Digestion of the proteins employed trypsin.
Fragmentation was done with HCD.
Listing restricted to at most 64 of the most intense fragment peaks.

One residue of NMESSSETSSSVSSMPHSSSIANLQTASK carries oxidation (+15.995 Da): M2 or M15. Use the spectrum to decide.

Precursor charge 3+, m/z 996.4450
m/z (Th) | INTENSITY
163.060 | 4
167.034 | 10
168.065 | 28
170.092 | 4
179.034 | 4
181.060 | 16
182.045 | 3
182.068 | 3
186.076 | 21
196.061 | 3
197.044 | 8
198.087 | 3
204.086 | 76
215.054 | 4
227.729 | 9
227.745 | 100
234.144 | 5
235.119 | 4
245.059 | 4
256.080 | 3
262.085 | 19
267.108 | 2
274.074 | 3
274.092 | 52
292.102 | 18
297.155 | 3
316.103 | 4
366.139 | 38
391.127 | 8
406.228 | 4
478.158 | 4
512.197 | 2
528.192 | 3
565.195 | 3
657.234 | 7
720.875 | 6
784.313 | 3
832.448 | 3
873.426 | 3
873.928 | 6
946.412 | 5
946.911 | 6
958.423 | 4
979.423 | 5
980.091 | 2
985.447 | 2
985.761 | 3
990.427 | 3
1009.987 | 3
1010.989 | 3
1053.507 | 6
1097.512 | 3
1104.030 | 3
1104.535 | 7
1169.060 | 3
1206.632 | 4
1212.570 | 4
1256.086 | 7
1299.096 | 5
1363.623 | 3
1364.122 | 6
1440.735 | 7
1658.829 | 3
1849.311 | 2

Localization to M2 is in line with b2 at 262.085, b3 at 391.127 and y21^2 at 1053.507; localization to M15 is not. Result: site M2, NM[+15.9949]ESSSETSSSVSSMPHSSSIANLQTASK.

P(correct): 99%
Ion assignments: 262.09 = b2, 391.13 = b3, 1440.74 = y14, 1104.54 = y22^2 13C, 1364.12 = y27^2 13C, 720.88 = y14^2, 873.93 = y17^2 13C, 1053.51 = y21^2, 1299.10 = y26^2, 234.14 = y2, 478.16 = b4, 406.23 = y4, 1206.63 = y12, 245.06 = b2-17, 958.42 = y28^3, 1363.62 = y27^2, 1104.03 = y22^2, 1009.99 = y20^2, 873.43 = y17^2, 198.09 = b2-64, 832.45 = y8, 565.20 = b5, 1658.83 = y16